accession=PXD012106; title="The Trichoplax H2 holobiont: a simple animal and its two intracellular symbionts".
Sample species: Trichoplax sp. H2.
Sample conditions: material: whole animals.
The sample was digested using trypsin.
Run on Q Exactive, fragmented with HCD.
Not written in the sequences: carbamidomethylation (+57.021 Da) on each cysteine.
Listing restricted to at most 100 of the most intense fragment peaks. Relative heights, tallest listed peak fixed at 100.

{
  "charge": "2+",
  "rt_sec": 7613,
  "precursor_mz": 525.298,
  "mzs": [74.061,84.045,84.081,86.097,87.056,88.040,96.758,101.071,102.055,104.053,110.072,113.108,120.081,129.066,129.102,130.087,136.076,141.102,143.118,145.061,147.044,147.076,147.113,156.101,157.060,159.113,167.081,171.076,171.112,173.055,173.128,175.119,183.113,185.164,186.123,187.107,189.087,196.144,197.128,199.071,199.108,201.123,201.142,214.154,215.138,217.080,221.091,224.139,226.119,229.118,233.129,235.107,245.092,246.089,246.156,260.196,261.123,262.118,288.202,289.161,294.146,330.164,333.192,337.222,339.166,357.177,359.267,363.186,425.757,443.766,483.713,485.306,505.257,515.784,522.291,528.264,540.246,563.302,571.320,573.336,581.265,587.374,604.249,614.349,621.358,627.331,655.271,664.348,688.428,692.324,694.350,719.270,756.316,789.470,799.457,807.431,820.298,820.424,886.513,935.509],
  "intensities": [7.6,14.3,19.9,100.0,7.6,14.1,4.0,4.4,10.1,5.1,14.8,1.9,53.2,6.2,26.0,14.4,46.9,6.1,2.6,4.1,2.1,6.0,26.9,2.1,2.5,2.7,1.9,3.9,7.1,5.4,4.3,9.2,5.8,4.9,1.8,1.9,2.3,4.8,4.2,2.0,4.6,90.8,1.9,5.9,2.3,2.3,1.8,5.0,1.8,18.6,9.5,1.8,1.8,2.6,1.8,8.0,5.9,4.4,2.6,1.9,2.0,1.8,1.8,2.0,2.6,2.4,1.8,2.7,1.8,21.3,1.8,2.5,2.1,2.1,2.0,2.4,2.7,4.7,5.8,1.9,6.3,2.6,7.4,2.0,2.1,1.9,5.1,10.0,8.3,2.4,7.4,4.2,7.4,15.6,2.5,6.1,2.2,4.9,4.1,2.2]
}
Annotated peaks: 147.113 = y(1) +K, 260.196 = y(2) +L, 359.267 = y(3) +V, 587.374 = y(5) +EV, 688.428 = y(6) +T, 789.470 = y(7) +T, 886.513 = y(8) +P, 443.766 = y(8)++, 261.123 = b(2) +YP, 129.102 = y(1)-H2O, 130.087 = y(1)-NH3, 233.129 = a(2), 330.164 = internal TEV, 528.264 = internal PTTEV, 627.331 = internal PTTEVV, 74.061 = imm(T), 84.045 = imm(E-H2O), 84.081 = imm(K-NH3), 86.097 = imm(L/I), 102.055 = imm(E), 136.076 = imm(Y)
Ranking:
- YPTTEVVLK - 99%
Modifications: none
Monoisotopic mass: 1048.5805 Da
Intensity explained: 43%
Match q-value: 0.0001